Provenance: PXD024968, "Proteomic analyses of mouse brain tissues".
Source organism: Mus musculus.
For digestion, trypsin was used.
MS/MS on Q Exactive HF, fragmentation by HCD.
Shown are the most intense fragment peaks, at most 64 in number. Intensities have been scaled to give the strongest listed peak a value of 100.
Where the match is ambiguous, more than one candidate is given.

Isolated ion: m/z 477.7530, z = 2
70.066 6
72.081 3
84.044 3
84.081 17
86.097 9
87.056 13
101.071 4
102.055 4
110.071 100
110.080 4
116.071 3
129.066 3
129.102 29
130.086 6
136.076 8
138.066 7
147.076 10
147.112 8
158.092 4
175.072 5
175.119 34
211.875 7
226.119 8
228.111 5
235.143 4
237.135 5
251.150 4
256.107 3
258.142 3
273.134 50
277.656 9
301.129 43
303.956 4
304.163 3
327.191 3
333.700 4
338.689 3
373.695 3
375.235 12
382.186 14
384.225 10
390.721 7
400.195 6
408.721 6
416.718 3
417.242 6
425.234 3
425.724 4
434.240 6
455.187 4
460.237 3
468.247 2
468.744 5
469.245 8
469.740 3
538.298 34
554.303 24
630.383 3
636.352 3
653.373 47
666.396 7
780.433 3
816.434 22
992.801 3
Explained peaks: 175.119 -> y1 +R, 375.235 -> y3 +SL, 538.298 -> y4 +Y, 666.396 -> y5 +K, 333.700 -> y5²⁺, 780.433 -> y6 +N, 390.721 -> y6²⁺, 434.240 -> y7²⁺ +S, 175.072 -> b2 +SS, 158.092 -> y1-NH3, 425.234 -> y7-H2O²⁺, 425.724 -> y7-NH3²⁺, 382.186 -> b7-NH3²⁺, 147.076 -> a2, 468.744 -> precursor-H2O²⁺, 469.245 -> precursor-NH3²⁺, 84.081 -> imm. K-NH3, 86.097 -> imm. L/I, 87.056 -> imm. N, 136.076 -> imm. Y
Proposed sequence: SSNKYSLR
P(correct): 95%
PTMs: none; Error: -1.7 ppm; Intensity explained: 30%; Bonds covered: 6 of 7; From protein: Obscurin (Obscn, A2AAJ9); Protein positions: 3658-3665; Organism: Mus musculus; Observed mass: 953.491 Da; Residues the ladder does not order: S6-L7
Probable co-eluting peptide: HYVHLER, charge 2, m/z 477.25; its peaks: 301.129 -> b2, 304.163 -> y2, 400.195 -> b3, 554.303 -> y4, 653.373 -> y5, 816.434 -> y6